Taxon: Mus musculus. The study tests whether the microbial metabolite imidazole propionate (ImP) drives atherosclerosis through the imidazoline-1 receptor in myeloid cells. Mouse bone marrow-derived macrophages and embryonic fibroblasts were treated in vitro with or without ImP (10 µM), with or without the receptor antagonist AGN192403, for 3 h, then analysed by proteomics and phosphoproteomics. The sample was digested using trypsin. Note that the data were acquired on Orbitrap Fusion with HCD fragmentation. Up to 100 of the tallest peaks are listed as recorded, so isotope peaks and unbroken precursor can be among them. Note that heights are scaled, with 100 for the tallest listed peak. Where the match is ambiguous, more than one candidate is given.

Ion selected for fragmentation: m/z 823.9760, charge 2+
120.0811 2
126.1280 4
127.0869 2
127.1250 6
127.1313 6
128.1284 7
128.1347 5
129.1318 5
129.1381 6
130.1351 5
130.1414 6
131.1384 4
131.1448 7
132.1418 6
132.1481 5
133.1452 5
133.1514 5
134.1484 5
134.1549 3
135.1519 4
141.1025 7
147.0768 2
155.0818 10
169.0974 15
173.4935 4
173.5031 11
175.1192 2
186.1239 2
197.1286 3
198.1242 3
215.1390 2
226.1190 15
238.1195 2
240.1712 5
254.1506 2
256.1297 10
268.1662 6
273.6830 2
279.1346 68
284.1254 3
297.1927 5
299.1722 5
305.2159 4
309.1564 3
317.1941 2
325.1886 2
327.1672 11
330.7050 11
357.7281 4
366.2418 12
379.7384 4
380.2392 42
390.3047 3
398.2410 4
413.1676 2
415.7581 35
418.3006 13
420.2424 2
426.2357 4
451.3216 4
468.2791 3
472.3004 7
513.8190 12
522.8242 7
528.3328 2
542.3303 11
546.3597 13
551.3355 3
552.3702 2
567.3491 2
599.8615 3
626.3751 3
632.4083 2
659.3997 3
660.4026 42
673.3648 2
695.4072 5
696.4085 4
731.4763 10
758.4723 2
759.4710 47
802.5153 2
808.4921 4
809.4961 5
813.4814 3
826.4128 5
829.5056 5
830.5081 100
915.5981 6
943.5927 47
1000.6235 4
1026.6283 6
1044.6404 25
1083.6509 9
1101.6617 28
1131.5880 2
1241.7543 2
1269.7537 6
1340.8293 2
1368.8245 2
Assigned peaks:
279.1346 → y2 +PY
418.3006 → b1 +[+304.2071]-L
546.3597 → b2 +Q
660.4026 → b3 +N
759.4710 → b4 +V
830.5081 → b5 +A
943.5927 → b6 +I
1044.6404 → b7 +T
1101.6617 → b8 +G
1269.7537 → b10 +PA
1368.8245 → b11 +V
813.4814 → b5-NH3
1026.6283 → b7-H2O
1083.6509 → b8-H2O
390.3047 → a1
632.4083 → a3
731.4763 → a4
802.5153 → a5
915.5981 → a6
1241.7543 → a10
1340.8293 → a11
127.0869 → internal-GP-CO
141.1025 → internal-PA-CO
155.0818 → internal-GP
169.0974 → internal-PA
197.1286 → internal-VP
215.1390 → internal-IT
226.1190 → internal-GPA
238.1195 → internal-TGP-H2O
256.1297 → internal-TGP
268.1662 → internal-PAV
325.1886 → internal-GPAV
327.1672 → internal-TGPA
398.2410 → internal-NVAI
305.2159 → whole tag
126.1280 → reporter ion
127.1250 → reporter ion
127.1313 → reporter ion
128.1284 → reporter ion
128.1347 → reporter ion
129.1318 → reporter ion
129.1381 → reporter ion
130.1351 → reporter ion
130.1414 → reporter ion
131.1384 → reporter ion
131.1448 → reporter ion
132.1418 → reporter ion
132.1481 → reporter ion
133.1452 → reporter ion
133.1514 → reporter ion
134.1484 → reporter ion
134.1549 → reporter ion
135.1519 → reporter ion
Best match: [+304.2071]-LQNVAITGPAVPY, 0.99
PTMs: a TMTpro tag on the N-terminus | Calculated monoisotopic mass: 1645.9364 Da | Precursor mass error: +0.6 ppm | Matched intensity: 70% | Species: Mus musculus | Order not fixed by the main ion series: P9-A10, P12-Y13